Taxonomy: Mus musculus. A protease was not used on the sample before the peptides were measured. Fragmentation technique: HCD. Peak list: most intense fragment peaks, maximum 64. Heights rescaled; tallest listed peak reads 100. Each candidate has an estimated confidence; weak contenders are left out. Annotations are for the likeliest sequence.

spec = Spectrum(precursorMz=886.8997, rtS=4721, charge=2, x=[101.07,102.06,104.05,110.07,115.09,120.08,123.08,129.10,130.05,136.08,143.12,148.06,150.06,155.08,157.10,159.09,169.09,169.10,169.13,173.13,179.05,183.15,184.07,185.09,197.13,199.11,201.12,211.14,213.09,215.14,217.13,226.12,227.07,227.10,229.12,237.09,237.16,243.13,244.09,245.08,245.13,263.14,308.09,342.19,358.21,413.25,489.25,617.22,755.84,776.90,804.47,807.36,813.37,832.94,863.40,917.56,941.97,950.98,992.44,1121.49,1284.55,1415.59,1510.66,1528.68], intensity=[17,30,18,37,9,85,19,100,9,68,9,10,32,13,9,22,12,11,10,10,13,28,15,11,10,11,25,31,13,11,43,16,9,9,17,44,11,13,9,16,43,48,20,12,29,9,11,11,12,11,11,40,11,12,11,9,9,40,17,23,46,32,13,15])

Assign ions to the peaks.
263.14 y2
863.40 y7
992.44 y8
1121.49 y9
1284.55 y10
1415.59 y11
1528.68 y12
813.37 y13²⁺
245.13 b2
358.21 b3
489.25 b4
1510.66 b12
755.84 b12²⁺
217.13 a2
342.19 int. PLM
102.06 Imm-E
104.05 Imm-M
120.08 Imm-F
136.08 Imm-Y

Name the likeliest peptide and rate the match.
FPLMYEENSRENPF (prob. 90%)

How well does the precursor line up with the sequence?
Calculated m/z 886.9011 implies an error of -1.5 ppm.

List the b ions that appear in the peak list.
b2, b3, b4 and b12.

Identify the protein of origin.
Secretogranin-2 (Scg2, Q03517), residues 168 to 181.

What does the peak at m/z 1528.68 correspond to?
m/z 1528.68 is y12: the last 12 residues (LMYEENSRENPF), charge 1+.